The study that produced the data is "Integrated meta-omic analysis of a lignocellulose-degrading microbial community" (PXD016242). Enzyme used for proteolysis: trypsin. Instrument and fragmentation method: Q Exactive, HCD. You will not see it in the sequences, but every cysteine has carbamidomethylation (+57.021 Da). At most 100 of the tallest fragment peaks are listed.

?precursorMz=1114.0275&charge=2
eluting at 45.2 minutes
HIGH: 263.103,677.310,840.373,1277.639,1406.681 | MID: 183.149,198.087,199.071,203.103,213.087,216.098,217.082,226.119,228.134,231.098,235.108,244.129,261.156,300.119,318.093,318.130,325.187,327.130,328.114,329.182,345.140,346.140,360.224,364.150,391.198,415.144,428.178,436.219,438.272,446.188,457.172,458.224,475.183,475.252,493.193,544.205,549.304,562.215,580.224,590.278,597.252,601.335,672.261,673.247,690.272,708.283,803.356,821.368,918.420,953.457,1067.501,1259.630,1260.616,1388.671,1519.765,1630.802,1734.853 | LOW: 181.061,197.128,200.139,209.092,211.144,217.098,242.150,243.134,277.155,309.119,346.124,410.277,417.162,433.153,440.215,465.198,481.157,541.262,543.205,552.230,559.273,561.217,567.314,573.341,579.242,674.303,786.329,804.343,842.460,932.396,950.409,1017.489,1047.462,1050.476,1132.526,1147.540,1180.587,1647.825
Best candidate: FDTESQIEPINLYSDDVNK [99%]
Calculated mass: 2226.0328 Da
Mass error: +3.4 ppm
Source protein: Flagellar hook protein FlgE (Cthe_0474, A3DCN3)
Taxon: Acetivibrio thermocellus
Precursor neutral mass: 2226.040 Da
Residues whose order the peaks leave open: F1-D2, N18-K19
Marked peaks: 183.149 internal PI-CO | 198.087 internal SQ-H2O | 199.071 internal DT-H2O | 200.139 internal IN-CO | 203.103 internal TE-CO | 211.144 internal PI | 213.087 internal TE-H2O | 216.098 internal SQ | 217.082 internal DT | 228.134 internal IN | 231.098 internal TE | 235.108 a2 | 242.150 internal QI | 243.134 internal IE | 244.129 y2-NH3 | 261.156 y2 | 263.103 b2 | 277.155 internal LY | 300.119 internal TES-H2O | 318.093 internal SDD | 318.130 internal TES | 325.187 internal PIN | 327.130 internal ESQ-H2O | 328.114 internal DTE-H2O | 329.182 internal SQI | 345.140 internal ESQ | 346.124 internal DTE | 346.140 b3-H2O | 360.224 y3 | 364.150 b3 | 391.198 internal NLY | 417.162 internal SDDV | 438.272 internal PINL | 446.188 internal TESQ | 458.224 y4-NH3 | 465.198 a4 | 475.183 b4-H2O | 475.252 y4 | 481.157 internal YSDD | 493.193 b4 | 552.230 a5 | 562.215 b5-H2O | 580.224 b5 | 590.278 y5 | 601.335 internal PINLY | 677.310 y6 | 690.272 b6-H2O | 708.283 b6 | 803.356 b7-H2O | 804.343 b7-NH3 | 821.368 b7 | 840.373 y7 | 932.396 b8-H2O | 950.409 b8 | 953.457 y8 | 1047.462 b9 | 1050.476 y9-NH3 | 1067.501 y9 | 1180.587 y10 | 1259.630 y11-H2O | 1260.616 y11-NH3 | 1277.639 y11 | 1388.671 y12-H2O | 1406.681 y12 | 1519.765 y13 | 1630.802 y14-NH3 | 1647.825 y14 | 1734.853 y15